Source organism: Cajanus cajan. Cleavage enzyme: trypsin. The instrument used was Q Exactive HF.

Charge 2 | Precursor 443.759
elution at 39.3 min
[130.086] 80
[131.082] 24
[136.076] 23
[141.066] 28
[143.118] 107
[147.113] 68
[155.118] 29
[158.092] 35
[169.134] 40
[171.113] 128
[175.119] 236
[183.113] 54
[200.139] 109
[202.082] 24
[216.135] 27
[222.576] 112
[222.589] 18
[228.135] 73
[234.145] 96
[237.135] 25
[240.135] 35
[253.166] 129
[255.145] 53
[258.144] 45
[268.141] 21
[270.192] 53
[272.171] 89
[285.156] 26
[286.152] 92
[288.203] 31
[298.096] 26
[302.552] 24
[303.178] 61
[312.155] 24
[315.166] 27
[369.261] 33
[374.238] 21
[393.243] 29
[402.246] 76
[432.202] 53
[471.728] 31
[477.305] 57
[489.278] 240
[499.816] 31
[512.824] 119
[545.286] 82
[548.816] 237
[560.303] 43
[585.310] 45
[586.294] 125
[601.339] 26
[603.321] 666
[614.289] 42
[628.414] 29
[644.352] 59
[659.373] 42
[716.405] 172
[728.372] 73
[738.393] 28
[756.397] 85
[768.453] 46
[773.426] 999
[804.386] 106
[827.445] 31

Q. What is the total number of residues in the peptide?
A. Residues: 8.

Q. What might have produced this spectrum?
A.
- IGINSVQR | confident

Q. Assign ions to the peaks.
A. 143.118 a2, 158.092 y1-NH3, 171.113 b2, 175.119 y1, 200.139 int IN-CO, 202.082 int NS, 228.135 int IN, 285.156 int GIN, 286.152 y2-NH3, 303.178 y2, 315.166 int INS, 402.246 y3, 489.278 y4, 585.310 y5-H2O, 586.294 y5-NH3, 603.321 y5, 716.405 y6, 756.397 y7-NH3, 773.426 y7

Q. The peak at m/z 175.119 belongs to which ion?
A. Identity of m/z 175.119: y1 - the last residue (R), charge 1+.